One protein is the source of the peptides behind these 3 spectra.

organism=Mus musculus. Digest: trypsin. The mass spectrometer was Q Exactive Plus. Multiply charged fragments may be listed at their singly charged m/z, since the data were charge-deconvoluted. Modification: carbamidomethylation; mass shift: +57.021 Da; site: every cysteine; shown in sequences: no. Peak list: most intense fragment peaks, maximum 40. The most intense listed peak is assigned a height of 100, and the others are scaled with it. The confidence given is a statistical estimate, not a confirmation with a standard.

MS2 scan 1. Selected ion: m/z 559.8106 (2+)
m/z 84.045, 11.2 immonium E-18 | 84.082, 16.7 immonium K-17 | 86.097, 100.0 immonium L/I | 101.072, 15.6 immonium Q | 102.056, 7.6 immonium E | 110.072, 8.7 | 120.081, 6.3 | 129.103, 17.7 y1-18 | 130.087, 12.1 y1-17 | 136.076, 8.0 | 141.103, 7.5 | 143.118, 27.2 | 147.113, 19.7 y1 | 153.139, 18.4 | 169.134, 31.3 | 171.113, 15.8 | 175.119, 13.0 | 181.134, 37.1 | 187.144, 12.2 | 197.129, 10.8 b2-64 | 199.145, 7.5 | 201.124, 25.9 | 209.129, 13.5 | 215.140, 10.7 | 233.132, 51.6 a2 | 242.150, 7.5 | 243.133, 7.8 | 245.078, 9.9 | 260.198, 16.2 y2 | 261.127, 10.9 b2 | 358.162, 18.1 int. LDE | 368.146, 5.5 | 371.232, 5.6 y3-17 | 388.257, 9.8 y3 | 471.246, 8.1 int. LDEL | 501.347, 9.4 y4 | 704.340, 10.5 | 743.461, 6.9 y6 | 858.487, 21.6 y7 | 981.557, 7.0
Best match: M[+15.9949]LDELLQLK, probability 99%

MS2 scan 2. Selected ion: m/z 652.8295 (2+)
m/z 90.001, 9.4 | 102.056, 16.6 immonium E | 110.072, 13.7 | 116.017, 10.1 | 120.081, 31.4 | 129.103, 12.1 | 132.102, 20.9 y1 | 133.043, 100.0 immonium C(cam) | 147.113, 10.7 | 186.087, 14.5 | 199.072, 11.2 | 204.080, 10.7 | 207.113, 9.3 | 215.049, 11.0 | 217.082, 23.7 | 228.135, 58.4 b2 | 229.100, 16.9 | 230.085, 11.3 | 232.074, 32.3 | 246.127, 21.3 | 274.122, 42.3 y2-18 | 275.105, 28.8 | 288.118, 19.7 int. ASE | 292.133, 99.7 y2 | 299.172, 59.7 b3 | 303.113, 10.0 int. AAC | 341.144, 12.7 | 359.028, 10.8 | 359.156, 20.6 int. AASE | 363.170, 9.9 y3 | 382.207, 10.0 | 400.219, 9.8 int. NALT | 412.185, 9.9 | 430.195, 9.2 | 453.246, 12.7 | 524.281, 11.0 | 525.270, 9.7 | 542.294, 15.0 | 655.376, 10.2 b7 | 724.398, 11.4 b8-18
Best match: INALTAASEAACL, probability 98%

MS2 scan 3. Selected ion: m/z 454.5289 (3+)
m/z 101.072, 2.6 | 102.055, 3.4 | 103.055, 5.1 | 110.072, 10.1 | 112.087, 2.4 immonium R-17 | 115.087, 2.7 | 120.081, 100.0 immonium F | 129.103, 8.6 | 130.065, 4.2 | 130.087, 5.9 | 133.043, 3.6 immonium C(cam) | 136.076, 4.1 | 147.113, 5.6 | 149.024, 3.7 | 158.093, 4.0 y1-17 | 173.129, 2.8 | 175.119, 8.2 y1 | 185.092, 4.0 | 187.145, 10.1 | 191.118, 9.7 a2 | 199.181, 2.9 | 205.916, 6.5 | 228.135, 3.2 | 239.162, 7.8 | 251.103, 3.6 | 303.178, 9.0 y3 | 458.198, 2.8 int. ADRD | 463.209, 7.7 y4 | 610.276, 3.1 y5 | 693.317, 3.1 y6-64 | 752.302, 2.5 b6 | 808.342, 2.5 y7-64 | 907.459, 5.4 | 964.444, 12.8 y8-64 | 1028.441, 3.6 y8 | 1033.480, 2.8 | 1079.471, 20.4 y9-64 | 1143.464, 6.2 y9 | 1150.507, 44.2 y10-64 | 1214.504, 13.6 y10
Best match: FADRDM[+15.9949]FCAGR, probability 99%

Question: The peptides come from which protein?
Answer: T-complex protein 1 subunit eta (Cct7, P80313).

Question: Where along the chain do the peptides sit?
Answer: MLDELLQLK (185-193), FADRDMFCAGR (303-313), INALTAASEAACL (500-512).

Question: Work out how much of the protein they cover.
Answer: Residues covered: 33; residues in the protein: 544; coverage: 6%.